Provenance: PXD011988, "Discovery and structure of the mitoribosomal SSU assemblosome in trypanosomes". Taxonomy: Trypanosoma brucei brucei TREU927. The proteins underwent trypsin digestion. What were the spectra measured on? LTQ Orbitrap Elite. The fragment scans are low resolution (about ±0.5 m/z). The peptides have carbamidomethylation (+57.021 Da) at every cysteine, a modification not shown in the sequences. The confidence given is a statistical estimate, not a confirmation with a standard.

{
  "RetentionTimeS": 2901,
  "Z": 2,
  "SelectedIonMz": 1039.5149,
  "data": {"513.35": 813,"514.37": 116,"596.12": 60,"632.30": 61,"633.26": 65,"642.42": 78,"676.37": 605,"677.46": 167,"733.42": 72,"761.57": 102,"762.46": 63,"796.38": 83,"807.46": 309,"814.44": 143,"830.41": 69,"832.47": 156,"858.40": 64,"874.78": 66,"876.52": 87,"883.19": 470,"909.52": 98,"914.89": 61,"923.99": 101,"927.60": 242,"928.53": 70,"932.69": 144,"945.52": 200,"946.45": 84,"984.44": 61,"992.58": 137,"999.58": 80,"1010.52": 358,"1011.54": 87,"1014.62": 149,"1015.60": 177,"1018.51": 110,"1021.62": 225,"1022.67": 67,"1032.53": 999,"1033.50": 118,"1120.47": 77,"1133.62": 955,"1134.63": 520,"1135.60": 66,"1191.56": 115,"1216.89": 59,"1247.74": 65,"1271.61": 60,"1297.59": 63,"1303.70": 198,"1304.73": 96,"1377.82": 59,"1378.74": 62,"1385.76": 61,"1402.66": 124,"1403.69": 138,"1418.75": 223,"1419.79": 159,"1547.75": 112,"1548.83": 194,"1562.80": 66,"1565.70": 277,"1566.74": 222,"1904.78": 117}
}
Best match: DVVTGSTN[+0.9840]GLTPQMYPAAVR
Estimated probability: 0.90
Modified residues: deamidation on N8
Intensity explained: 70%
Backbone bonds with an ion: 9 of 19
Protein match: Uncharacterized protein (Tb07.13M20.300, Q57YB5)
Protein's organism: Trypanosoma brucei
Precursor neutral mass: 2077.015 Da
Assigned peaks: 1032.53 y9 | 1133.62 y10 | 513.35 y5 | 676.37 y6 | 1134.63 y10 iso1 | 883.19 y17++ | 807.46 y7 | 1565.70 b15 | 1418.75 y13 | 1566.74 b15 iso1 | 945.52 b10 | 1303.70 y12 | 1015.60 y9-NH3 | 677.46 y6 iso1 | 1419.79 y13 iso1 | 832.47 b9 or y16++ | 1014.62 y9-H2O | 932.69 y18++ | 814.44 b9-H2O | 1402.66 b14 | 1033.50 y9 iso1 | 514.37 y5 iso1 | 1547.75 b15-H2O | 1018.51 a11 | 1304.73 y12 iso1 | 946.45 b10 iso1 | 642.42 b7-H2O | 1385.76 b14-NH3 | 632.30 a7 | 1271.61 b13